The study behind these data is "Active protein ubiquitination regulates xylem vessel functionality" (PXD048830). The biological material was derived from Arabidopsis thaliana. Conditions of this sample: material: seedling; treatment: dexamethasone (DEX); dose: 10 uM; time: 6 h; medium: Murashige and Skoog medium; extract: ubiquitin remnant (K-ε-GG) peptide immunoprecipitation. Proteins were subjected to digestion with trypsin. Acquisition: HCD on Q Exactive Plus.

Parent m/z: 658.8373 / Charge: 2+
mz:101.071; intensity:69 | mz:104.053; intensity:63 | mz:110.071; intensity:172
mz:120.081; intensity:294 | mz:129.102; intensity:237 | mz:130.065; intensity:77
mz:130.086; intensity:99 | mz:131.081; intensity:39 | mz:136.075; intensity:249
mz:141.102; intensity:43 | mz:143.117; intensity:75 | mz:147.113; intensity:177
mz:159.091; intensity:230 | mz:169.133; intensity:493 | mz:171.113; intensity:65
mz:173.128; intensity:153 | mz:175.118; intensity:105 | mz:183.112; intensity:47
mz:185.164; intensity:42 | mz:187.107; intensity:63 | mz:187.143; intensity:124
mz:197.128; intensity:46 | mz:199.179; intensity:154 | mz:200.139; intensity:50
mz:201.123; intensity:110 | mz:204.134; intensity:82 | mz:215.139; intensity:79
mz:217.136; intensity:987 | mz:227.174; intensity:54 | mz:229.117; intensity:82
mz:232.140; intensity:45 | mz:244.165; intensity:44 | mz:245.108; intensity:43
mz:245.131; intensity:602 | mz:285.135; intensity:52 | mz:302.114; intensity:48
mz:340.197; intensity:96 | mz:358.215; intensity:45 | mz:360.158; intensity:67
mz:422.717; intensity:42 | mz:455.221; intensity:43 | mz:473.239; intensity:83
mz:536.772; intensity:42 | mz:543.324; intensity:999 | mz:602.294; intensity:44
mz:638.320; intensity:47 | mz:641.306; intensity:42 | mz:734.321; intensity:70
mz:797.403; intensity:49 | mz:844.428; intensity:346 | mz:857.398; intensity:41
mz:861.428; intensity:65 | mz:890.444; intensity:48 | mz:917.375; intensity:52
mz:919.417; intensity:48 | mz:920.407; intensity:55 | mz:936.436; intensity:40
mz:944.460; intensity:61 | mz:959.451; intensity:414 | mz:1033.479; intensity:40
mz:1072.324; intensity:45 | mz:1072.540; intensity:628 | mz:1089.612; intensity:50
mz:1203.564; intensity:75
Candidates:
#1 IMLDWDPK[+114.0429]GK [high, 99%]
Elemental formula: C59H93N15O17S; Calculated monoisotopic mass: 1315.6595 Da; Precursor error: +0.4 ppm; Intensity explained: 63%
Identified fragments: y1 147.11 | y2 204.13 | y4 543.32 | y6 844.43 | y6^2 422.72 | y7 959.45 | y8 1072.54 | y8^2 536.77 | y9^2 602.29 | b2 245.13 | b3 358.22 | b4 473.24 | y1-H2O 129.10 | y1-NH3 130.09 | y2-NH3 187.11 | b5-H2O 641.31 | a2 217.14 | int. LD-CO 201.12 | int. LD 229.12 | int. DW 302.11 | int. PK[+114.0429] 340.20 | int. MLD 360.16 | int. DPK[+114.0429] 455.22 | imm M 104.05 | imm W 159.09